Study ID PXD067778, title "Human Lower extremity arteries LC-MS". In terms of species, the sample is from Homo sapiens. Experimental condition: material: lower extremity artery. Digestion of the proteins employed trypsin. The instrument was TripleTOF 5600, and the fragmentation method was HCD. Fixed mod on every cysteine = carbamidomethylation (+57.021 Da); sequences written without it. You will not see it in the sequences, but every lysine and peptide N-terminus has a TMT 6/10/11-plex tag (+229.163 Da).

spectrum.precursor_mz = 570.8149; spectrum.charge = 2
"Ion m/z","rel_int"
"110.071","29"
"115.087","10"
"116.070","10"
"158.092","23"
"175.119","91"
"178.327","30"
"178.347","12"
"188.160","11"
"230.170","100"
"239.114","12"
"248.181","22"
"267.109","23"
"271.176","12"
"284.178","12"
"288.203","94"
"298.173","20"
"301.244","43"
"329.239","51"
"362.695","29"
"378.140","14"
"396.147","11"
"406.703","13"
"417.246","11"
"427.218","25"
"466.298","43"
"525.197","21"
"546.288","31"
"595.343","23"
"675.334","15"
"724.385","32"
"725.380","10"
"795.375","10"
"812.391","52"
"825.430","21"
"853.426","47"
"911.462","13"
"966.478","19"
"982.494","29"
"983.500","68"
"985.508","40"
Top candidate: VHEEEIR [0.99]
Modified residues: only the fixed ones; Monoisotopic mass: 1139.6138 Da; Precursor mass error: +1.3 ppm; Explained intensity: 71%; Bond coverage: 6 of 6; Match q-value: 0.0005; Species: Homo sapiens; Measured neutral mass: 1139.615 Da; Order taken from the database: none
Matched peaks: y1 (175.119) | y2 (288.203) | y3 (417.246) | y4 (546.288) | y5 (675.334) | y6 (812.391) | y6^2+ (406.703) | b1 (329.239) | b2 (466.298) | b3 (595.343) | b4 (724.385) | b4^2+ (362.695) | b5 (853.426) | b5^2+ (427.218) | y1-NH3 (158.092) | y2-NH3 (271.176) | a1 (301.244) | a5 (825.430) | int(HE-CO) (239.114) | int(HE) (267.109) | int(HEEE) (525.197) | immonium H (110.071) | intact tag (230.170)